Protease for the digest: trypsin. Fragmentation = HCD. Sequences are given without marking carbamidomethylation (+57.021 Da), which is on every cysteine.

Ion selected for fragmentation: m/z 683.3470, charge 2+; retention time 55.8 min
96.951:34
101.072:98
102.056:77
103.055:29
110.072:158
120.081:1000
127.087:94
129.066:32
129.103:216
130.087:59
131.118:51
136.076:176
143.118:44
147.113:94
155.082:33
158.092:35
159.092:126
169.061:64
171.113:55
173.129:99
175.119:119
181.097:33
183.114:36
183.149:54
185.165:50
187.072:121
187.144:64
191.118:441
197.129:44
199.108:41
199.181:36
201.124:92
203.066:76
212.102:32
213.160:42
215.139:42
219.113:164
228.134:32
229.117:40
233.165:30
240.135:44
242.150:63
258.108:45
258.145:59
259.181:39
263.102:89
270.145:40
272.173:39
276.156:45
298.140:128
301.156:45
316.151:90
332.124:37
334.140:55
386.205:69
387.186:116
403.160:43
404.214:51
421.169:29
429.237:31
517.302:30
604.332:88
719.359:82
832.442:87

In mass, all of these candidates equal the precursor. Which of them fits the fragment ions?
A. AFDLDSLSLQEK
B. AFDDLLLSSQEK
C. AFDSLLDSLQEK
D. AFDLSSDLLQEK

Answer: C
Matched ions (b and y): 7 for A, 5 for B, 10 for C and 7 for D.

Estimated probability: 99%
Fragment matches:
101.072 → imm(Q)
102.056 → imm(E)
120.081 → imm(F)
129.103 → y1-H2O
130.087 → y1-NH3
147.113 → y1
173.129 → int SL-CO
183.114 → int SL-H2O
191.118 → a2
201.124 → int SL
203.066 → int DS
219.113 → b2
229.117 → int LD
242.150 → int LQ
258.108 → int QE
258.145 → y2-H2O
263.102 → int FD
276.156 → y2
298.140 → int DSL-H2O
316.151 → int DSL
334.140 → b3
386.205 → y3-H2O
387.186 → y3-NH3
403.160 → b4-H2O
404.214 → y3
421.169 → b4
429.237 → int DSLL
517.302 → y4
604.332 → y5
719.359 → y6
832.442 → y7